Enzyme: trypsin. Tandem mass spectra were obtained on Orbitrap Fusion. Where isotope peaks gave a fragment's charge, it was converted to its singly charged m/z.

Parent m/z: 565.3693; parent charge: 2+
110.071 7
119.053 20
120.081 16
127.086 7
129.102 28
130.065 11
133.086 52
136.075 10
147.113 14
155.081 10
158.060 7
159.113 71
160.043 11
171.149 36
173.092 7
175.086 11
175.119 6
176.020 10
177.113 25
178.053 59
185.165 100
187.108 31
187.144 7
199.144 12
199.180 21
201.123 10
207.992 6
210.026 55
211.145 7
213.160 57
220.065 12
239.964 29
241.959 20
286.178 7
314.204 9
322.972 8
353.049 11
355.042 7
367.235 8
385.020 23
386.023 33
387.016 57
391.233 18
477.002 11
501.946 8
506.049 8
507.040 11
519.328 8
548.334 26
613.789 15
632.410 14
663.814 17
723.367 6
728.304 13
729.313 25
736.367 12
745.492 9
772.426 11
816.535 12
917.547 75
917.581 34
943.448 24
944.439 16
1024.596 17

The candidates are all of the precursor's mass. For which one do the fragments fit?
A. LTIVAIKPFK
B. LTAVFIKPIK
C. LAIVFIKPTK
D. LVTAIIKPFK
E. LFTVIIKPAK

D: LVTAIIKPFK. b and y ions that find a matching peak: 4 for A, 3 for B, 2 for C, 9 for D and 1 for E.

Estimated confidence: 99%
Interpreted peaks: 147.113 (y1+ +K) | 391.233 (y3+ +PF) | 519.328 (y4+ +K) | 632.410 (y5+ +I) | 745.492 (y6+ +I) | 816.535 (y7+ +A) | 917.581 (y8+ +T) | 213.160 (b2+ +LV) | 314.204 (b3+ +T) | 129.102 (y1-H2O+) | 367.235 (b4-H2O+) | 185.165 (a2+) | 286.178 (internal TAI) | 120.081 (imm(F))